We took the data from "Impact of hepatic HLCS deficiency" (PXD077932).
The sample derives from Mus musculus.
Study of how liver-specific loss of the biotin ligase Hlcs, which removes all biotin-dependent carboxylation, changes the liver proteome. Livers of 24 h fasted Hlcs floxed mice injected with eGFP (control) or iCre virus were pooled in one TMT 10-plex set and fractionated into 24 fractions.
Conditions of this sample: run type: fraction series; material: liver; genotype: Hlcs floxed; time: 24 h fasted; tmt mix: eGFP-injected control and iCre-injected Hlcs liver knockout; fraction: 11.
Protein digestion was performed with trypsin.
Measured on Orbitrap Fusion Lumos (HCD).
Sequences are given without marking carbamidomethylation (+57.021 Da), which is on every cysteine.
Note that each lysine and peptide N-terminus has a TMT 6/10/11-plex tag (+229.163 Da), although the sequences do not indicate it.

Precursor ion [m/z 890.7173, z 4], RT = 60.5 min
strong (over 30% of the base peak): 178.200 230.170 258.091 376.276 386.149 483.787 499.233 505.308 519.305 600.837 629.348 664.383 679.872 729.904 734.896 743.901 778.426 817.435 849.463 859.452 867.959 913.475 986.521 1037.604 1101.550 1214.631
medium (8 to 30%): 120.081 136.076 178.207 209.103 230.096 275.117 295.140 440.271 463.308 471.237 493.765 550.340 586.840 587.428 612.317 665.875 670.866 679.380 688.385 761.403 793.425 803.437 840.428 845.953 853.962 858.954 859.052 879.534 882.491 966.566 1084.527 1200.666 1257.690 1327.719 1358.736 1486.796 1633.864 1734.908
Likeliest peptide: KYESAYGTQFTPCQLLLDHANNSSK - 99%
Mods: only the fixed ones | Formula: C149[13C]12H250N37[15N]3O48S | Error: +0.4 ppm | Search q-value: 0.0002 | Protein: Trifunctional enzyme subunit alpha, mitochondrial (Hadha, Q8BMS1) | Protein's organism: Mus musculus | Order taken from the database: Y2-E3, P12-L15
Ion assignments:
120.081,imm F
136.076,imm Y
209.103,int HA
230.096,int PC-CO
230.170,intact tag
258.091,int PC
376.276,y1+
386.149,int PCQ
440.271,b3++
463.308,y2+
483.787,b4++
493.765,y7++
499.233,int PCQL
519.305,b5++
550.340,y3+
587.428,b1+
600.837,b6++
612.317,int PCQLL
629.348,b7++
664.383,y4+
670.866,b8-H2O++
679.872,b8++
734.896,b9-H2O++
743.901,b9++
761.403,y5-NH3+
778.426,y5+
817.435,b10++
849.463,y6+
858.954,b11-H2O++
859.452,b11-NH3++
867.959,b11++
879.534,b3+
913.475,y14++
966.566,b4+
986.521,y7+
1037.604,b5+
1084.527,y8-NH3+
1101.550,y8+
1200.666,b6+
1214.631,y9+
1257.690,b7+
1327.719,y10+
1358.736,b8+
1486.796,b9+
1633.864,b10+
1734.908,b11+